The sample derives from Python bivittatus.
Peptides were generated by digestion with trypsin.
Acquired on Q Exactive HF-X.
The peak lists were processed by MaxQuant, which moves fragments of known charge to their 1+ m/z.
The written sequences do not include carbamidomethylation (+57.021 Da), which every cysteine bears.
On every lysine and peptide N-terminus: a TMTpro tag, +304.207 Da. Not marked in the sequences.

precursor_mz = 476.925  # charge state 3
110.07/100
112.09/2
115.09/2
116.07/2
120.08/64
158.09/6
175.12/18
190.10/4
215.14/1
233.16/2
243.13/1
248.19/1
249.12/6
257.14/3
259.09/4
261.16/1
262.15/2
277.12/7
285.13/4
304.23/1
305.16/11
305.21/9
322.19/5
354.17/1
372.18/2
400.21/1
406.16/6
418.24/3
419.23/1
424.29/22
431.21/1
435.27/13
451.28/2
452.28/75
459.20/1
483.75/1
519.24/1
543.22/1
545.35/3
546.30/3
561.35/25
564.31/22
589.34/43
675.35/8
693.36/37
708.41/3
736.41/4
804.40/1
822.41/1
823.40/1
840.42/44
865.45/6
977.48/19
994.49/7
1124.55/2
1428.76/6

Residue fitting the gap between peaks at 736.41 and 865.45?
Observed 129.04, residue mass 129.04, matched to glutamate (E).

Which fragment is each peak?
175.12: y1 +R; 322.19: y2 +F; 435.27: y3 +L; 564.31: y4 +E; 693.36: y5 +E; 840.42: y6 +F; 977.48: y7 +H; 452.28: b1 +F; 589.34: b2 +H; 736.41: b3 +F; 865.45: b4 +E; 994.49: b5 +E; 158.09: y1-NH3; 305.16: y2-NH3; 418.24: y3-NH3; 546.30: y4-H2O; 675.35: y5-H2O; 822.41: y6-H2O; 823.40: y6-NH3; 424.29: a1; 561.35: a2; 708.41: a3; 1428.76: parent; 215.14: EL-CO internal; 233.16: LF-CO internal; 243.13: EL internal; 249.12: FE-CO internal; 257.14: HF-CO internal; 259.09: EE internal; 261.16: LF internal; 277.12: FE internal; 285.13: HF internal; 354.17: EEL-H2O internal; 372.18: EEL internal; 406.16: FEE internal; 519.24: FEEL internal; 543.22: HFEE internal; 110.07: imm H; 112.09: imm R-NH3; 120.08: imm F; 305.21: cleaved tag

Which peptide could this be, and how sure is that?
FHFEELFR
Conf.: very high

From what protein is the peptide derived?
HCLS1-associated protein X-1 (HAX1, A0A9F2KWB8), residues 69 to 76.

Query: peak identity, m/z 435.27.
The ion y3 accounts for m/z 435.27: the last 3 residues (LFR), charge 1+.

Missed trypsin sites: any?
There are none.

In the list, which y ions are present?
y1, y2, y3, y4, y5, y6 and y7.